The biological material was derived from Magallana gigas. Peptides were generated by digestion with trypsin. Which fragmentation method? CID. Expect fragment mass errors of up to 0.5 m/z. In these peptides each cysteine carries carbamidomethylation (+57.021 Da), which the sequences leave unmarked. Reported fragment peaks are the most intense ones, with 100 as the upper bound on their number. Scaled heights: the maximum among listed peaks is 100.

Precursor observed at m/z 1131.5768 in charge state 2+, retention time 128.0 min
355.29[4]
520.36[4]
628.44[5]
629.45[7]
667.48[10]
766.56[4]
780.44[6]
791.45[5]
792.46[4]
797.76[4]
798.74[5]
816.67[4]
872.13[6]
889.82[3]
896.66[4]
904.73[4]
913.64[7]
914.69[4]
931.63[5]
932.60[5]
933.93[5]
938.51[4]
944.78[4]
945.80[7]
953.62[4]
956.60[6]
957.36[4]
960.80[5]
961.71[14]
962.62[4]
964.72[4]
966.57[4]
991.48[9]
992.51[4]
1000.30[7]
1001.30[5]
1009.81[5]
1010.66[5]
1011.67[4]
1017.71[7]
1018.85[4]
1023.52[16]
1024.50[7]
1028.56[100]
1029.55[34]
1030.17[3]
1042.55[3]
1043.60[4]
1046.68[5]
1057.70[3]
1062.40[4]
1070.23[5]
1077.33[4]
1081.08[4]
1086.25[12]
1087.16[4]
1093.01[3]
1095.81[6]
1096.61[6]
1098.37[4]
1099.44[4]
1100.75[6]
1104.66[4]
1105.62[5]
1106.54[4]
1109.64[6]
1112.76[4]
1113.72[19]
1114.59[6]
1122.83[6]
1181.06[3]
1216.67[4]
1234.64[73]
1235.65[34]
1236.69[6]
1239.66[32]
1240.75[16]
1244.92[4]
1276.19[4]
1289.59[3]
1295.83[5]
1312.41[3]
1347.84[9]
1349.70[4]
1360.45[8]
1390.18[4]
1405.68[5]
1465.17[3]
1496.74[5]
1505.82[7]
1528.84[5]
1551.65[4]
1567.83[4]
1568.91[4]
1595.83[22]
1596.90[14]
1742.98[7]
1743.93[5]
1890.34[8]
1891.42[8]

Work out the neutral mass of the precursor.
2261.139 Da, where the mass equals 2 times (m/z − 1.00728).

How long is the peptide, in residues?
19 residues.

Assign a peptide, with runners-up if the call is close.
{"GLLLSCIRDPNPCVFFEPK": "99%"}

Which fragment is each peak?
b_9 at 1028.56; y_10 at 1234.64; y_10 isotope at 1235.65; b_9 isotope at 1029.55; b_11 at 1239.66; b_14 at 1595.83; y_8 at 1023.52; b_11 isotope at 1240.75; b_14 isotope at 1596.90; y_5 at 667.48; b_15 at 1742.98; b_8 at 913.64; y_12 at 1505.82; y_8 isotope at 1024.50; b_15 isotope at 1743.93; y_17^2+ at 1046.68; b_13 at 1496.74; y_4 at 520.36; b_8 isotope at 914.69; y_6 at 766.56; y_3-18 at 355.29; y_10-18 at 1216.67; b_8-17 at 896.66; y_11 at 1349.70; a_14 at 1567.83